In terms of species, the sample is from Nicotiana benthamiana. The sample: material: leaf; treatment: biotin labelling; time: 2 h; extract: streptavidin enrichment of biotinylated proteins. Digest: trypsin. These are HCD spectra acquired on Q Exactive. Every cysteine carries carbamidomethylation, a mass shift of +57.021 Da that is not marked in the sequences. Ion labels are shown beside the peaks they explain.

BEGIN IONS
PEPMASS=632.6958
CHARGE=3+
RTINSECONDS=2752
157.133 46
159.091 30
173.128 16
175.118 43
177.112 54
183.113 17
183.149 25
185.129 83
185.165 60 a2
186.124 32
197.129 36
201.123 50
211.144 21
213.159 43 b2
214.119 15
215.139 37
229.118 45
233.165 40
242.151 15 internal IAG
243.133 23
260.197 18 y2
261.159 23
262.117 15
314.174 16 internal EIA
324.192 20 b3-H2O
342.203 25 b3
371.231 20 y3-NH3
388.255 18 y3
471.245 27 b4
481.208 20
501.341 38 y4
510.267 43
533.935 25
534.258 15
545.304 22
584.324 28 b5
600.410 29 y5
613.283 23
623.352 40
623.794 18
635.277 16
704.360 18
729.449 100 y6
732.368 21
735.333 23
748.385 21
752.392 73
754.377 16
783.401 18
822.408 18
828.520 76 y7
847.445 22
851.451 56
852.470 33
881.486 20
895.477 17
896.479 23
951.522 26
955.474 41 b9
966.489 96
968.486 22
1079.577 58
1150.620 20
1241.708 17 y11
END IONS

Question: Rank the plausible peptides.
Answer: LVEEIAGNELVEVLQIK (0.99)

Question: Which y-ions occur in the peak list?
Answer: y2, y3, y4, y5, y6, y7 and y11.

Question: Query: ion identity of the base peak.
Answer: The ion observed at m/z 729.449 is y6. It represents the last 6 residues (EVLQIK), charge 1+.